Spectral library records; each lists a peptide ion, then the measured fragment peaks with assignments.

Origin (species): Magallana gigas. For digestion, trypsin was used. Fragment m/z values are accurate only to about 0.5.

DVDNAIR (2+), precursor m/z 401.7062
175.11	8	y_1
187.11	38	a_2
215.11	28	b_2
217.10	3	?
237.13	6	y_4(2+)
288.31	6	y_2
330.23	5	b_3
344.27	3	?
359.33	4	y_3
370.00	7	?
379.31	3	?
383.36	3	?
384.34	6	?
386.29	3	?
389.40	3	?
391.99	11	?
393.02	32	p-H2O(2+)
393.76	4	?
395.19	10	?
414.39	3	?
470.26	4	?
471.56	4	?
473.31	9	y_4
486.33	4	?
494.60	3	?
515.26	6	b_5
542.26	3	?
561.29	3	?
573.36	3	?
574.33	3	?
586.42	6	?
588.29	100	y_5
589.31	19	y_5+i
599.38	3	?
600.32	8	a_6
601.29	4	?
611.27	3	b_6-NH3
628.32	5	b_6
687.39	4	y_6
698.35	3	?
Match probability: 99%

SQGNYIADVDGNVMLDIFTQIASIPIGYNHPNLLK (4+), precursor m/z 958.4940
633.53	47	y_11(2+)
667.54	59	b_13(2+)
668.35	12	?
690.08	18	y_12(2+)
733.40	71	y_13(2+)
748.37	12	?
769.09	86	y_14(2+)
770.07	12	?
825.70	34	y_15(2+)
889.71	30	y_16(2+)
903.42	17	b_17(2+)
904.55	11	?
931.44	17	?
939.85	30	y_17(2+)
940.54	56	?
941.41	25	?
948.32	44	b_9
949.53	29	?
995.37	14	?
1004.71	14	y_18-H2O(2+)
1013.77	100	y_18(2+)
1014.60	29	?
1063.52	16	b_10
1070.30	20	y_19(2+)
1094.61	12	y_30(3+)
1115.34	12	?
1118.47	22	?
1119.43	24	?
1127.81	72	y_20(2+)
1128.64	20	?
1148.17	40	b_21(2+)
1149.05	26	?
1184.27	79	y_21(2+)
1185.24	19	?
1249.92	68	y_22(2+)
1250.76	42	?
1265.63	12	y_11
1333.66	13	b_13
1334.59	13	b_13+i
1692.63	12	b_16
Match probability: 99%

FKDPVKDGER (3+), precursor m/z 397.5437
129.15	10	?
276.29	18	b_2
302.84	12	y_5(2+)
361.45	18	y_3
362.51	11	?
364.69	15	?
365.54	9	?
368.30	9	?
373.41	11	?
376.70	15	?
377.59	10	?
379.40	20	?
380.52	14	?
381.60	11	?
382.60	15	?
385.05	50	?
385.78	41	?
386.52	17	?
387.70	25	?
388.48	41	?
390.80	62	?
391.42	95	b_3
446.41	9	?
448.01	15	?
449.04	11	?
450.09	12	?
456.64	20	?
457.48	11	?
458.40	43	y_8(2+)
459.43	13	?
476.30	31	y_4
487.15	14	?
487.97	13	?
489.13	9	?
500.46	10	?
503.43	100	?
522.42	19	y_9(2+)
586.03	13	?
587.30	11	b_5
604.35	32	y_5
Match probability: 99%

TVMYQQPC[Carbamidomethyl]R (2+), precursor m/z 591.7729
201.11	10	b_2
332.21	9	b_3
432.23	58	y_3
476.38	8	?
491.80	100	y_7(2+)
495.31	15	b_4
504.26	8	?
511.97	20	?
541.22	8	y_8(2+)
548.23	8	?
551.34	8	?
558.55	9	?
560.19	44	y_4
561.26	7	y_4+i
562.19	8	?
566.60	29	?
567.20	9	?
573.31	33	?
574.34	22	?
575.22	7	?
579.00	8	?
579.92	11	?
581.56	21	?
582.43	97	p-H2O(2+)
583.28	28	?
623.25	9	b_5
688.31	29	y_5
689.31	7	y_5+i
707.17	29	?
733.34	9	b_6-H2O
734.30	9	b_6-NH3
751.25	27	b_6
752.37	7	b_6+i
851.36	36	y_6
852.33	12	y_6+i
969.37	15	?
970.35	8	?
971.36	14	?
982.35	53	y_7
983.38	21	y_7+i
Match probability: 99%

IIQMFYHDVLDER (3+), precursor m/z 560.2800
199.17	7	a_2
213.18	2	?
227.16	6	b_2
304.24	6	y_2
355.28	3	b_3
379.28	2	?
441.46	3	?
442.34	3	?
478.94	4	?
484.97	8	y_11(3+)
488.93	6	?
498.24	2	?
522.77	3	?
523.87	5	y_8(2+)
526.09	3	?
530.99	2	?
532.21	4	y_4
541.52	2	?
547.82	3	?
550.97	5	?
552.01	2	?
574.37	2	b_9(2+)
597.16	3	?
597.86	2	?
611.79	2	?
630.95	2	b_10(2+)
662.99	22	y_10(2+)
663.97	5	?
675.69	3	?
676.46	4	?
688.19	3	?
688.89	2	?
718.16	24	y_11-H2O(2+) or y_11-NH3(2+)
718.89	16	?
724.14	2	?
727.02	100	y_11(2+)
727.85	14	?
732.65	30	?
733.48	16	?
783.49	10	y_12(2+)
Match probability: 99%